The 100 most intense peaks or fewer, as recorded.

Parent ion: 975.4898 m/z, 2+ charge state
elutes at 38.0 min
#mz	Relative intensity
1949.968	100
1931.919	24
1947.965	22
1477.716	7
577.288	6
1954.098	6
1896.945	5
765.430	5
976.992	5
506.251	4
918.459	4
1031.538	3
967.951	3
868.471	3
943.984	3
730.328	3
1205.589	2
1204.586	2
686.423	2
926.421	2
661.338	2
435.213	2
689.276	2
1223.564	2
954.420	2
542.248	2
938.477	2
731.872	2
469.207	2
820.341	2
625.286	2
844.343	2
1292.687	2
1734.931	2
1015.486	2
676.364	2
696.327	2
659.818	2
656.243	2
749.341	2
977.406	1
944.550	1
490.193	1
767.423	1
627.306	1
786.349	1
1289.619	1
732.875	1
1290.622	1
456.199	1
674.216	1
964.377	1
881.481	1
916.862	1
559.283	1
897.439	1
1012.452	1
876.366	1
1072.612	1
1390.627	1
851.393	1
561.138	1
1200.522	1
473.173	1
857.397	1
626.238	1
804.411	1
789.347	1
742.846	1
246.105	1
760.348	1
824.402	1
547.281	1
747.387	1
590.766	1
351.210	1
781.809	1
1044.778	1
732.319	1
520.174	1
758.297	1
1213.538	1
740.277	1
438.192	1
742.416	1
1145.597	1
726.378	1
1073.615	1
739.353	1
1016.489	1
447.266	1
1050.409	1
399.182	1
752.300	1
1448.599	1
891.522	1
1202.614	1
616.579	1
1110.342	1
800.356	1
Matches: {"QSSAVSTSGNLNGGIAAGSSGK": 0.90}
Mods: none
Chemical formula: C77H132N26O33
Precursor error: +10.3 ppm
Share of listed intensity explained: 13%
Bond coverage: 12 of 21
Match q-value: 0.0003
From protein: Set1/Ash2 histone methyltransferase complex subunit ASH2 (ASH2L, Q9UBL3)
Position in protein: 273-294
Peak annotations: 1477.716 (y17), 577.288 (y7), 506.251 (y6), 918.459 (y11), 1031.538 (y12), 730.328 (b8-H2O), 435.213 (y5), 542.248 (b6-H2O), 1289.619 (y15), 1290.622 (y15 iso1), 456.199 (b5-NH3), 559.283 (y7-H2O), 804.411 (y10), 824.402 (y19^2+), 747.387 (y9), 1145.597 (y13), 739.353 (y17^2+), 1202.614 (y14)

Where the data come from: Origin (species): Homo sapiens. Recorded for this sample: material: esophageal biopsy. Protein digestion was performed with trypsin. Spectra from timsTOF Pro 2.